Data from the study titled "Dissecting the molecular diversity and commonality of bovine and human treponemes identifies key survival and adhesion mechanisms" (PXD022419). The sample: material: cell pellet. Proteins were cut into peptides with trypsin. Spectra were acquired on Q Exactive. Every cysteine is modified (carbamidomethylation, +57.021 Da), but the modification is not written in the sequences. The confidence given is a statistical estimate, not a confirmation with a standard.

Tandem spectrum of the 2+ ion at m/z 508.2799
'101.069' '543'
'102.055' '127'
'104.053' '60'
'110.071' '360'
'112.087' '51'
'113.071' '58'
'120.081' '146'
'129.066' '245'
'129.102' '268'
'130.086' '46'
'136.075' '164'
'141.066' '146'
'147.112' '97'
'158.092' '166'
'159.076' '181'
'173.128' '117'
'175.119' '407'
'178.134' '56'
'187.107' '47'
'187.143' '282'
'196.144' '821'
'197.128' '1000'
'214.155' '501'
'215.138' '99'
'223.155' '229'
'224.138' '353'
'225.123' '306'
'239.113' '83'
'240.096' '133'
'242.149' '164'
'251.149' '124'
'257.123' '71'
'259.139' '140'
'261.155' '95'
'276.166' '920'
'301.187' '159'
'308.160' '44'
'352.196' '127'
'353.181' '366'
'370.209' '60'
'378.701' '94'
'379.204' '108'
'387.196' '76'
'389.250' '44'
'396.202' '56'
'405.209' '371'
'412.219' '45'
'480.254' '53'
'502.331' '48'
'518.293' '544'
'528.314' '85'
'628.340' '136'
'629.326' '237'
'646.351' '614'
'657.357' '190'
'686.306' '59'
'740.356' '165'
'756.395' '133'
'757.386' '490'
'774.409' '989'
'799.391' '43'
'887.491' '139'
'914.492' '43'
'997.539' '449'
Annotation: a1 (101.069) | imm(E) (102.055) | imm(R-17) (112.087) | int(GA) (129.066) | y1-17 (158.092) | y1 (175.119) | int(IT-28) (187.143) | int(IT-18) (197.128) | a2 (214.155) | int(IT) (215.138) | b2-18 (224.138) | b2-17 (225.123) | b2 (242.149) | int(GAGA) (257.123) | y2-17 (259.139) | y2 (276.166) | b4-18 (352.196) | b4-17 (353.181) | b4 (370.209) | y8-18^2 (378.701) | y3 (389.250) | b6-18 (480.254) | y4 (518.293) | y6-18 (628.340) | y6-17 (629.326) | y6 (646.351) | y8-18 (756.395) | y8-17 (757.386) | y8 (774.409) | y9 (887.491)
Likeliest peptide: QLGAGAEITR
ID confidence: 0.98
Share of listed intensity explained: 65%; Cleavages seen: 7 of 9; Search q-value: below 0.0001; Residues the ladder does not order: G3-A4, G5-A6